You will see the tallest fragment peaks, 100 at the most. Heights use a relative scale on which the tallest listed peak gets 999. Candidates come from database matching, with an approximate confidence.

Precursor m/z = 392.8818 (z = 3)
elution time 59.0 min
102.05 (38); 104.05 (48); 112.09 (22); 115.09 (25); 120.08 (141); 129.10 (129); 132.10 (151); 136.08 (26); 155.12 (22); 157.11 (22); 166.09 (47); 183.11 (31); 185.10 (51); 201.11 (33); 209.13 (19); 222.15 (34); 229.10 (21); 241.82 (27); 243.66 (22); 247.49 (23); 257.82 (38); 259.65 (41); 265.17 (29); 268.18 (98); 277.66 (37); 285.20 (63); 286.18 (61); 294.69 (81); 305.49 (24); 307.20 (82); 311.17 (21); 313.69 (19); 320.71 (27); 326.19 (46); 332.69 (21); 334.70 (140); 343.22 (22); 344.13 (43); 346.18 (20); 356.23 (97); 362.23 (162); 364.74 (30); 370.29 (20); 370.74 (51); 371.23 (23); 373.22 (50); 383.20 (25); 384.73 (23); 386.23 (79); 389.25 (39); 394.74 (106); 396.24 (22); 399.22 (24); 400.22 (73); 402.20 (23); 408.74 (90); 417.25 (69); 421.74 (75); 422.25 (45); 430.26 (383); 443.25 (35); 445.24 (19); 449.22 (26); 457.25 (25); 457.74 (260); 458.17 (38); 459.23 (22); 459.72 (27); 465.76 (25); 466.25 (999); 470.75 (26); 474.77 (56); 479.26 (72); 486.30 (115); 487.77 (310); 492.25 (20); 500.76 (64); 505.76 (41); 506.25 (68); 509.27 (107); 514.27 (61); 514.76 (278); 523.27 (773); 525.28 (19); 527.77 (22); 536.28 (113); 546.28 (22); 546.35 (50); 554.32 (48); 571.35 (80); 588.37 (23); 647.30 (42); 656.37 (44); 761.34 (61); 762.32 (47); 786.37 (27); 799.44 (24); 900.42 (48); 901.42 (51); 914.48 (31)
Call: KRFRPMDNL
Confidence in the match: firm, 99%
Modifications: none
Chemical formula: C51H85N17O13S
Calculated monoisotopic mass: 1175.6233 Da
Share of listed intensity explained: 49%
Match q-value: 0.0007
Species: Homo sapiens
Fragment matches: 466.25 is b7++ | 523.27 is b8++ | 514.76 is b8-NH3++ | 457.74 is b7-NH3++ | 132.10 is y1 | 120.08 is F immonium | 334.70 is b5-NH3++ | 268.18 is b2-NH3 | 408.74 is b6++ | 294.69 is b4++ | 571.35 is b4-NH3 | 400.22 is b6-NH3++ | 285.20 is b2 | 286.18 is b4-NH3++ | 514.27 is b8-H2O++ | 104.05 is M immonium | 344.13 is int PMD | 458.17 is int PMDN | 201.11 is int PM-CO | 914.48 is b7-NH3 | 457.25 is b7-H2O++ | 799.44 is b6-NH3 | 588.37 is b4 | 343.22 is b5++ | 112.09 is R-NH3 immonium | 229.10 is int PM

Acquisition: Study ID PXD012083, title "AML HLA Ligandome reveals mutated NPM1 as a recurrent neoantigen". Derived from Homo sapiens. The sample: material: peripheral blood mononuclear cells; clinical group: acute myeloid leukemia; extract: HLA-bound peptides (immunoprecipitation). The experiment did not involve protease digestion of the sample. Fragmentation = HCD.